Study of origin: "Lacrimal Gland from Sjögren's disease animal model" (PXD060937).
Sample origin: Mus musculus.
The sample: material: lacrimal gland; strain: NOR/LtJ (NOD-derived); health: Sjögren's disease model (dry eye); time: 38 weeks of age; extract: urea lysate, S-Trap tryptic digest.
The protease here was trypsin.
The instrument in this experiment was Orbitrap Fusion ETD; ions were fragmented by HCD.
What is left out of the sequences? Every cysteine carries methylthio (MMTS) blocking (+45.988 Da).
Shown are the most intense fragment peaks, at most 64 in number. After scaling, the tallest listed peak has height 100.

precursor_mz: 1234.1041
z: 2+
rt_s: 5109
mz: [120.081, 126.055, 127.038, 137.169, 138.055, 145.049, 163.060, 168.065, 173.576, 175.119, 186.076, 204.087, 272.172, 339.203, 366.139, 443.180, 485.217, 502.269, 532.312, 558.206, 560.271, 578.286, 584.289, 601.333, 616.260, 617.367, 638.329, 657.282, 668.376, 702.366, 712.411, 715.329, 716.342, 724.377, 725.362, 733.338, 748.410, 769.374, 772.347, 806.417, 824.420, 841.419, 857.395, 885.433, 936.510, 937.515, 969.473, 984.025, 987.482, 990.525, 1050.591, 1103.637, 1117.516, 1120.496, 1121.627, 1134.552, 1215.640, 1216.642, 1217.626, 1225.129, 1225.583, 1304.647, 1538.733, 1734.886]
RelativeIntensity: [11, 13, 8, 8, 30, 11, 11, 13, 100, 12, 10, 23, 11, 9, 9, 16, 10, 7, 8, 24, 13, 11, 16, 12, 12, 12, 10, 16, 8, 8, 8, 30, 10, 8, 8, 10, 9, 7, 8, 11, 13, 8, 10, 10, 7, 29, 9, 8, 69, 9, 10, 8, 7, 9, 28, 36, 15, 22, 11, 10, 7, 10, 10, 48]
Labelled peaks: {"120.081": "imm(F)", "502.269": "internal PVSFA", "532.312": "y5", "601.333": "internal PVSFAV", "616.260": "b7-H2O", "715.329": "b8-H2O", "733.338": "b8", "969.473": "y9-H2O", "987.482": "y9", "1117.516": "y10-NH3", "1134.552": "y10", "1225.583": "prec-NH3^2", "1304.647": "y12", "1538.733": "y14", "1734.886": "y16"}
Top candidate: GVGMGMTVPVSFAVFPNEDGSLQK, 0.90
Theoretical neutral mass: 2466.1923 Da
Precursor error: +0.5 ppm
Intensity explained: 29%
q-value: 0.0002
Protein's organism: Mus musculus
Observed mass: 2466.194 Da